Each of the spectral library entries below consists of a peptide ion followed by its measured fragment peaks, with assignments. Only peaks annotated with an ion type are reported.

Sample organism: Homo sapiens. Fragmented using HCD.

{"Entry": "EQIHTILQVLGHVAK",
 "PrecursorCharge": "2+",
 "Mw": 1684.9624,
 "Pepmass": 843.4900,
 "mz": [110.072, 129.102, 147.113, 187.145, 215.139, 218.151, 237.135, 239.115, 240.099, 251.152, 258.109, 294.156, 308.171, 317.218, 352.199, 371.194, 454.278, 480.260, 490.244, 508.255, 511.300, 591.290, 609.300, 624.386, 649.394, 658.397, 676.381, 685.386, 704.377, 705.936, 714.944, 722.388, 723.455, 725.909, 734.923, 761.440, 770.440, 817.461, 834.488, 851.516, 945.533, 963.533, 964.598, 1044.583, 1045.563, 1062.605, 1077.683, 1157.675, 1160.727, 1178.731, 1214.696, 1315.804, 1428.893],
 "intensity": [47, 11, 8, 9, 15, 11, 3, 8, 13, 7, 31, 8, 6, 14, 4, 4, 12, 9, 8, 28, 23, 19, 20, 18, 24, 36, 19, 27, 19, 9, 12, 12, 4, 14, 15, 8, 18, 3, 100, 13, 3, 9, 44, 3, 4, 11, 31, 4, 3, 51, 4, 23, 3],
 "ann": ["immonium H", "y(1)-H2O", "y(1)", "TI-CO internal", "TI internal", "y(2)", "HV internal", "HT internal", "b(2)-H2O", "IH internal", "b(2)", "GHV internal", "LGH internal", "y(3)", "IHT internal", "b(3)", "y(4)", "a(4)", "b(4)-H2O", "b(4)", "y(5)", "b(5)-H2O", "b(5)", "y(6)", "y(12)-H2O++", "y(12)++", "b(12)-H2O++", "b(12)++", "b(6)-H2O", "y(13)-H2O++", "y(13)++", "b(6)", "y(7)", "b(13)-H2O++", "b(13)++", "b(14)-H2O++", "b(14)++", "b(7)-H2O", "p-H2O++", "y(8)", "b(8)-H2O", "b(8)", "y(9)", "b(9)-H2O", "b(9)-NH3", "b(9)", "y(10)", "b(10)-H2O", "y(11)-H2O", "y(11)", "b(11)-H2O", "y(12)", "y(13)"]}
Conf.: very high, 99%

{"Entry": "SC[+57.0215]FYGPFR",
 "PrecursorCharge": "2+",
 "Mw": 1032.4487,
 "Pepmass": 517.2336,
 "mz": [112.087, 120.081, 127.087, 133.044, 136.076, 155.082, 158.093, 175.120, 217.134, 220.076, 245.129, 248.071, 280.113, 302.151, 305.162, 308.108, 322.189, 395.140, 402.215, 419.242, 459.237, 476.264, 622.301, 639.328, 769.371, 786.398, 946.423],
 "intensity": [2, 45, 3, 3, 8, 5, 3, 18, 3, 15, 2, 43, 10, 3, 4, 3, 1, 5, 12, 9, 19, 51, 7, 72, 5, 100, 1],
 "ann": ["immonium R-NH3", "immonium F", "GP-CO internal", "immonium C(cam)", "immonium Y", "GP internal", "y(1)-NH3", "y(1)", "PF-CO internal", "a(2)", "PF internal", "b(2)", "C[+57.0215]F-CO internal", "GPF internal", "y(2)-NH3", "C[+57.0215]F internal", "y(2)", "b(3)", "y(3)-NH3", "y(3)", "y(4)-NH3", "y(4)", "y(5)-NH3", "y(5)", "y(6)-NH3", "y(6)", "y(7)"]}
Conf.: very high, 99%

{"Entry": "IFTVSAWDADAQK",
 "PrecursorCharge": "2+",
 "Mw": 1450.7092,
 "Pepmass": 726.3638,
 "mz": [120.081, 129.103, 147.113, 173.129, 201.125, 233.165, 249.125, 261.160, 275.173, 288.156, 330.183, 344.198, 346.209, 348.194, 362.208, 433.281, 443.267, 461.235, 461.282, 496.229, 530.299, 532.274, 545.764, 548.312, 587.282, 596.286, 601.333, 619.349, 647.300, 660.816, 669.821, 717.359, 787.423, 833.381, 904.421, 973.449, 991.451, 1090.520, 1191.568, 1338.638],
 "intensity": [10, 1, 5, 8, 7, 39, 3, 36, 1, 1, 3, 22, 7, 1, 28, 5, 25, 5, 4, 1, 5, 9, 2, 1, 14, 5, 9, 4, 17, 6, 4, 48, 1, 49, 29, 1, 100, 26, 61, 5],
 "ann": ["immonium F", "y(1)-H2O", "y(1)", "TV-CO internal", "TV internal", "a(2)", "FT internal", "b(2)", "y(2)", "TVS internal", "FTV-H2O internal", "b(3)-H2O", "y(3)", "FTV internal", "b(3)", "a(4)", "b(4)-H2O", "y(4)", "b(4)", "y(9)++", "b(5)-H2O", "y(5)", "y(10)++", "b(5)", "y(11)-H2O++", "y(11)++", "b(6)-H2O", "b(6)", "y(6)", "y(12)-H2O++", "y(12)++", "p-H2O++", "b(7)-H2O", "y(7)", "y(8)", "y(9)-H2O", "y(9)", "y(10)", "y(11)", "y(12)"]}
Conf.: very high, 99%

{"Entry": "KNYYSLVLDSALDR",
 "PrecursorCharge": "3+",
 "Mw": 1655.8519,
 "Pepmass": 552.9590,
 "mz": [136.076, 173.129, 175.120, 183.114, 185.165, 201.124, 203.066, 213.160, 229.119, 290.146, 300.194, 319.650, 328.187, 329.663, 376.194, 385.197, 386.204, 395.209, 403.231, 406.212, 434.733, 474.269, 547.285, 561.301, 569.271, 638.294, 656.305, 658.313, 676.328, 751.377, 769.390, 789.412, 850.448, 851.440, 868.457, 888.477, 981.538],
 "intensity": [5, 1, 10, 2, 8, 6, 2, 5, 12, 7, 2, 1, 5, 2, 6, 2, 9, 7, 25, 1, 10, 19, 2, 57, 5, 10, 14, 9, 100, 5, 91, 74, 5, 7, 73, 8, 6],
 "ann": ["immonium Y", "SL-CO internal", "y(1)", "SL-H2O internal", "LV-CO internal", "SL internal", "DS internal", "LV internal", "LD internal", "y(2)", "SLV internal", "b(5)-H2O++", "VLD internal", "y(6)-H2O++", "b(6)-H2O++", "b(6)++", "y(3)-NH3", "y(7)++", "y(3)", "b(3)", "b(7)++", "y(4)", "p-NH3+++", "y(5)", "b(4)", "b(5)-H2O", "b(5)", "y(6)-H2O", "y(6)", "b(6)-H2O", "b(6)", "y(7)", "b(7)-H2O", "b(7)-NH3", "b(7)", "y(8)", "b(8)"]}
Conf.: very high, 99%

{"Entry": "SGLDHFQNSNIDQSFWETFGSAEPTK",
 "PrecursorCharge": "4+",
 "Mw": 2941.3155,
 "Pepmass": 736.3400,
 "mz": [110.071, 120.081, 129.103, 130.086, 147.113, 159.092, 171.113, 199.108, 200.140, 216.100, 227.103, 228.134, 244.093, 276.134, 286.139, 316.130, 327.202, 334.157, 345.214, 456.246, 474.252, 493.720, 542.234, 545.296, 550.739, 607.285, 632.328, 657.303, 671.341, 689.348, 763.334, 772.332, 785.358, 836.417, 856.390, 899.400, 937.468, 938.917, 968.420, 986.430, 1048.486, 1066.512, 1100.474, 1213.567, 1252.579],
 "intensity": [4, 71, 13, 9, 15, 53, 7, 8, 11, 7, 11, 8, 9, 8, 4, 11, 7, 4, 60, 11, 9, 8, 8, 13, 4, 12, 19, 11, 7, 100, 19, 4, 13, 36, 4, 13, 36, 4, 4, 8, 13, 14, 20, 11, 4],
 "ann": ["immonium H", "immonium F", "y(1)-H2O", "y(1)-NH3", "y(1)", "immonium W", "GL internal", "PT internal", "NI-CO internal", "QS internal", "EP internal", "NI internal", "DQ internal", "FQ internal", "GLD internal", "WE internal", "y(3)-H2O", "FW internal", "y(3)", "y(4)-H2O", "y(4)", "b(9)++", "b(10)-NH3++", "y(5)", "b(10)++", "b(11)++", "y(6)", "b(6)", "y(7)-H2O", "y(7)", "b(14)-H2O++", "b(14)++", "b(7)", "y(8)", "y(15)-H2O++", "b(8)", "y(9)", "b(16)++", "b(9)-H2O", "b(9)", "y(10)-H2O", "y(10)", "b(10)", "b(11)", "y(11)"]}
Conf.: very high, 99%